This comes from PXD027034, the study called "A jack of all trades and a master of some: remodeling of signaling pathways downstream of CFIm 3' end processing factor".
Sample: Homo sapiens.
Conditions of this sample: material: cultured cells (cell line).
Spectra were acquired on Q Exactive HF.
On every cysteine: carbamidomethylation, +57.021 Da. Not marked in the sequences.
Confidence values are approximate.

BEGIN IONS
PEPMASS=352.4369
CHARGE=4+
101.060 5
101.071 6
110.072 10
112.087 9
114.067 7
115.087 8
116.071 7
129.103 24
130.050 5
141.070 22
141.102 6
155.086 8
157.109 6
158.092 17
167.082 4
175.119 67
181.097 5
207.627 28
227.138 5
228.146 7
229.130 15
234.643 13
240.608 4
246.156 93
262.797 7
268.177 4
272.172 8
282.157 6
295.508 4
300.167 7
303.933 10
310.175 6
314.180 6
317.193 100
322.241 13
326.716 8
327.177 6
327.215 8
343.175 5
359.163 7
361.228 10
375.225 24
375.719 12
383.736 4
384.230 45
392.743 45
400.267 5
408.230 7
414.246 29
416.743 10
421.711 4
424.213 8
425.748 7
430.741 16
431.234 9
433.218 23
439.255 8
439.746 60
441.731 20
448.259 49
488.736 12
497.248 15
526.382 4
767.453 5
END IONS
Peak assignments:
  101.071 immonium Q
  112.087 immonium R-NH3
  157.109 y(1)-H2O
  158.092 y(1)-NH3
  175.119 y(1)
  207.627 y(4)++
  228.146 y(2)-H2O
  229.130 y(2)-NH3
  246.156 y(2)
  268.177 b(2)-NH3
  300.167 y(3)-NH3
  317.193 y(3)
  326.716 b(6)-H3PO4++
  384.230 b(7)-H3PO4++
  414.246 y(4)
  424.213 b(7)-H2O++
  433.218 b(7)++
  448.259 b(8)-H3PO4++
  488.736 b(8)-NH3++
  497.248 b(8)++
  526.382 b(4)
  767.453 b(7)-H3PO4
Potential peptides:
1. KRKLS(ph)GDQPAAR	very high, 99%
PTMs: phosphorylation on S5 | Explained intensity: 55% | Backbone bonds with an ion: 6 of 11 | Protein's organism: Homo sapiens | Neutral mass: 1405.718 Da | Order not fixed by the main ion series: K1-L4, S5-D7